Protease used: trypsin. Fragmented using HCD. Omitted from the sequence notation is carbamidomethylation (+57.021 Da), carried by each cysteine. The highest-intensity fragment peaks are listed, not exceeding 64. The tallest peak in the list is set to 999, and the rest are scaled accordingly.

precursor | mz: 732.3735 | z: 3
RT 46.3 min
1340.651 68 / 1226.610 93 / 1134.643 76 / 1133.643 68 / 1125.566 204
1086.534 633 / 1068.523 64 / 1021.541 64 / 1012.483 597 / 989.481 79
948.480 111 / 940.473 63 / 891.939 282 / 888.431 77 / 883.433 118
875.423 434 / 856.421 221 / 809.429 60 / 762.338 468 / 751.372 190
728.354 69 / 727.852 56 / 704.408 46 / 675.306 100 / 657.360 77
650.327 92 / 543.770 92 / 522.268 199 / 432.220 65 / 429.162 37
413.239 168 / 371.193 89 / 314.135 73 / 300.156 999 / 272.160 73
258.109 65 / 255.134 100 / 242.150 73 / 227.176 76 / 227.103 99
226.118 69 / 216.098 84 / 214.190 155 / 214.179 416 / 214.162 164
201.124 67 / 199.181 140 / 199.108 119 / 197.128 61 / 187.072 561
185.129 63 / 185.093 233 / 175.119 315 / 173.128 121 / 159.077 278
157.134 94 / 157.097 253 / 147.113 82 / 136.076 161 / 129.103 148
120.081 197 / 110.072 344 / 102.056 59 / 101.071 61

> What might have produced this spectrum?
DALLAGSLNNTLHLSNEQER
Probability correct: 99%
Runners-up: nothing close

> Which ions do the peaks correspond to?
[(101.071, "Imm-Q"), (102.056, "Imm-E"), (110.072, "Imm-H"), (157.134, "internal AL-CO"), (159.077, "a2"), (173.128, "internal SL-CO"), (175.119, "y1"), (185.129, "internal AL"), (187.072, "b2"), (199.181, "internal LL-CO"), (201.124, "internal SL"), (216.098, "internal NT"), (227.176, "internal LL"), (242.150, "internal LAG"), (258.109, "internal EQ"), (272.160, "a3"), (300.156, "b3"), (413.239, "b4"), (432.220, "y3"), (675.306, "y5"), (727.852, "y12++"), (728.354, "y12++ isotope"), (762.338, "y6"), (856.421, "y15++"), (875.423, "y7"), (883.433, "y16-NH3++"), (891.939, "y16++"), (948.480, "y17++"), (1012.483, "y8"), (1125.566, "y9"), (1226.610, "y10"), (1340.651, "y11")]

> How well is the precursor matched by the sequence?
Theoretical m/z 732.3732; mass error +0.4 ppm.